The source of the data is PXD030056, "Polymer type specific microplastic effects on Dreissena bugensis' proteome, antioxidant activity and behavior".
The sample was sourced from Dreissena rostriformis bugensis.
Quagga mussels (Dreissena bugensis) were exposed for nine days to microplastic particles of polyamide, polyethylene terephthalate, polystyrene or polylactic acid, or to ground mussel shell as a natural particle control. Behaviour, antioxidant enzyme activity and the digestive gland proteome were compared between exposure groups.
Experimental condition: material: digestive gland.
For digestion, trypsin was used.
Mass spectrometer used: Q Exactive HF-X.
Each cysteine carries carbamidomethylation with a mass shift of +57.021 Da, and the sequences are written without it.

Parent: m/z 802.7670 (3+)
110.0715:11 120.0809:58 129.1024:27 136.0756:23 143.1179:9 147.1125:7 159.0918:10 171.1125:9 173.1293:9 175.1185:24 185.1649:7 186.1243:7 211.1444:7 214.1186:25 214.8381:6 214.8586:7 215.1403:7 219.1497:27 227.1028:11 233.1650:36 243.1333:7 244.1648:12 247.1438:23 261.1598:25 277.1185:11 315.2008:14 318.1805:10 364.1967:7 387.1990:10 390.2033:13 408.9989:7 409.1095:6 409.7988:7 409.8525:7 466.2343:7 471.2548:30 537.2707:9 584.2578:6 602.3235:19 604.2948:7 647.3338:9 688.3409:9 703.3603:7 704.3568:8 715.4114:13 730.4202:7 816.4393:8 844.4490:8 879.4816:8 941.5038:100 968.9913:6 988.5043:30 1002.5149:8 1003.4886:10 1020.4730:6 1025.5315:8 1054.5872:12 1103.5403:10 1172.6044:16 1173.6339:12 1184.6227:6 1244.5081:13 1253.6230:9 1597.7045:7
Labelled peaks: 175.1185: y1, 387.1990: y3, 602.3235: y5, 715.4114: y6, 844.4490: y7, 941.5038: y8, 471.2548: y8 2+, 1054.5872: y9, 261.1598: b2, 390.2033: b3, 537.2707: b4, 1253.6230: b10, 233.1650: a2, 143.1179: internal-AV-CO, 171.1125: internal-AV, 211.1444: internal-LP, 215.1403: internal-LE-CO, 227.1028: internal-PE, 243.1333: internal-LE, 277.1185: internal-EF, 120.0809: imm. F
Sequences that fit:
1. FLEFIKPFCAVLPEISKPDR 0.99
Mods: only the fixed ones; Matched intensity: 48%; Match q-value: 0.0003; Precursor neutral mass: 2405.279 Da